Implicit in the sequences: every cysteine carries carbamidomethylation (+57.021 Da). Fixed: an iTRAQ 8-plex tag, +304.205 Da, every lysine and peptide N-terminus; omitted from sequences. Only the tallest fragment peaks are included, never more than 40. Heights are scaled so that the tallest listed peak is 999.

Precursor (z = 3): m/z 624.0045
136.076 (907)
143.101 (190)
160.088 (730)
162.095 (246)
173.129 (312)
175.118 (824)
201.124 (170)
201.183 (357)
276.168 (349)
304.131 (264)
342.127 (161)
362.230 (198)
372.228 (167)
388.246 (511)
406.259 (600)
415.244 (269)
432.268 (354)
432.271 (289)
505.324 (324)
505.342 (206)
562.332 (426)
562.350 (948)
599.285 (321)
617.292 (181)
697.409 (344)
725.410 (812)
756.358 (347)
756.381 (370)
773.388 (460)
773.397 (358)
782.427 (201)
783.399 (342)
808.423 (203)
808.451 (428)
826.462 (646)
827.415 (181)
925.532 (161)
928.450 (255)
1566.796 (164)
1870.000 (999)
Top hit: TVGYTVTAPEDTRR (confident)
Matched intensity: 58%; Backbone bonds with an ion: 9 of 13; Neutral mass: 1868.992 Da; Order not shown by the fragments: T7-A8, P9-D11, T12-R13
Interpreted peaks:
136.076 (907) (immonium Y)
143.101 (190) (unassigned)
160.088 (730) (unassigned)
162.095 (246) (unassigned)
173.129 (312) (internal-TV-28)
175.118 (824) (y1)
201.124 (170) (internal-TV)
201.183 (357) (unassigned)
276.168 (349) (unassigned)
304.131 (264) (unassigned)
342.127 (161) (internal-PED)
362.230 (198) (unassigned)
372.228 (167) (unassigned)
388.246 (511) (unassigned)
406.259 (600) (b1)
415.244 (269) (y3-17)
432.268 (354) (y3)
432.271 (289) (unassigned)
505.324 (324) (b2)
505.342 (206) (unassigned)
562.332 (426) (unassigned)
562.350 (948) (b3)
599.285 (321) (unassigned)
617.292 (181) (unassigned)
697.409 (344) (unassigned)
725.410 (812) (b4)
756.358 (347) (y6-17)
756.381 (370) (unassigned)
773.388 (460) (y6)
773.397 (358) (unassigned)
782.427 (201) (unassigned)
783.399 (342) (unassigned)
808.423 (203) (unassigned)
808.451 (428) (b5-18)
826.462 (646) (b5)
827.415 (181) (unassigned)
925.532 (161) (b6)
928.450 (255) (y8-17)
1566.796 (164) (unassigned)
1870.000 (999) (precursor)

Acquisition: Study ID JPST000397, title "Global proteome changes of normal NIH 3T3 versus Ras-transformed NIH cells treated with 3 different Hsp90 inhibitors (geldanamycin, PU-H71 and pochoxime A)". The sample material stems from Mus musculus. Conditions of this sample: material: cultured fibroblast cells; time: 24 h treatment; medium: DMEM with 10% fetal bovine serum; mixed in run: normal NIH-3T3 and Ras-transformed NIH-3T3 cells treated with vehicle (DMSO), geldanamycin, PU-H71 or pochoxime A. The peptides result from digestion with trypsin. The peptides were measured on TripleTOF 5600.